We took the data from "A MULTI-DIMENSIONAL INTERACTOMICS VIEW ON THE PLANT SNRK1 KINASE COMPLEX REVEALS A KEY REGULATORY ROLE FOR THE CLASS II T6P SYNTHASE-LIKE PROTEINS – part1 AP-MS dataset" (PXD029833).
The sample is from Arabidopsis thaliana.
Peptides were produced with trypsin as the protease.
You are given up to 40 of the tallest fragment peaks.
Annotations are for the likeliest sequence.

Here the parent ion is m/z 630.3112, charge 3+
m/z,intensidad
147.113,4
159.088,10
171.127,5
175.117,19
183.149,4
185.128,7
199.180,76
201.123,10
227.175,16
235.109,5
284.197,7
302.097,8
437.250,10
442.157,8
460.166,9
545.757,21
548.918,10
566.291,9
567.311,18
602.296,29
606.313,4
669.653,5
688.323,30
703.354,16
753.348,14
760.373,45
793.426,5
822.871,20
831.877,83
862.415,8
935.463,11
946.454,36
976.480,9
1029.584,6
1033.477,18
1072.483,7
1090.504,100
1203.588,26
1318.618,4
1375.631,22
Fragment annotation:
175.12: y(1)
437.25: y(3)
566.29: y(4)
703.35: y(5)
760.37: y(6)
946.45: y(7)
1033.48: y(8)
1090.50: y(9)
545.76: y(9)++
1203.59: y(10)
602.30: y(10)++
1318.62: y(11)
1375.63: y(12)
688.32: y(12)++
831.88: y(15)++
227.18: b(2)
284.20: b(3)
822.87: y(15)-H2O++
199.18: a(2)
302.10: internal EGD
Leading candidate: LIGTEGDIGSWGHEYVR - 99%
Elemental formula: C84H125N23O27; Monoisotopic mass: 1887.9115 Da; Intensity explained: 79%; Backbone bonds with an ion: 13 of 16; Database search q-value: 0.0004; From protein: 26S proteasome non-ATPase regulatory subunit 2 homolog A (RPN1A, Q9SIV2); Residues: 140-156; Taxon: Arabidopsis thaliana; Precursor neutral mass: 1887.912 Da